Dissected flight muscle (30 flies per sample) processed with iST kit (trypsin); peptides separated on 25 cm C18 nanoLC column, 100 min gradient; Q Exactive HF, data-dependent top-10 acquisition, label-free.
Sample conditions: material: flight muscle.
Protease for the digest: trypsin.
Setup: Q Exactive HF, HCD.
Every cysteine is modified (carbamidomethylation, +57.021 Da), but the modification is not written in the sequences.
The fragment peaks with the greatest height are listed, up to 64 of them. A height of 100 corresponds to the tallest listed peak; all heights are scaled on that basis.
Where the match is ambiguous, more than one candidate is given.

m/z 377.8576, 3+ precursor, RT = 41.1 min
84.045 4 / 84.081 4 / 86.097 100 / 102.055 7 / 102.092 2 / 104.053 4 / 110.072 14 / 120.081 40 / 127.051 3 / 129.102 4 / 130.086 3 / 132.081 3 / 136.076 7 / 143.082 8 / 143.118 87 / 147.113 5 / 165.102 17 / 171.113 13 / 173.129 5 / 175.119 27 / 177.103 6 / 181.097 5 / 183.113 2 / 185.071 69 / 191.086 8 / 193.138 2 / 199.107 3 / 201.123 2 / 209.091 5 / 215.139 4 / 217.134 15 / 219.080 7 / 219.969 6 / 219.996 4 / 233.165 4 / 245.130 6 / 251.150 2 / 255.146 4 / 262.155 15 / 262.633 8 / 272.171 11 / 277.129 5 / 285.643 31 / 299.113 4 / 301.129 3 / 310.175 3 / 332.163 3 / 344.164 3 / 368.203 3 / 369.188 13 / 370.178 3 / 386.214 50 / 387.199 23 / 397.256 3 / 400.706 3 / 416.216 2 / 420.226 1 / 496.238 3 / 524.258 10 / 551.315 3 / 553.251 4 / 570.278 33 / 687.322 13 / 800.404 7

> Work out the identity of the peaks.
mz,ion
86.097,immonium L/I
104.053,immonium M
110.072,immonium H
136.076,immonium Y
173.129,a_2
175.119,y_1
183.113,b_2-H2O
201.123,b_2
262.633,y_4(2+)
332.163,b_3
344.164,y_5(2+)
369.188,y_3-H2O
387.199,y_3
400.706,y_6(2+)
524.258,y_4
687.322,y_5
800.404,y_6

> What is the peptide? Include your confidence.
LSMLYHPDR - 98%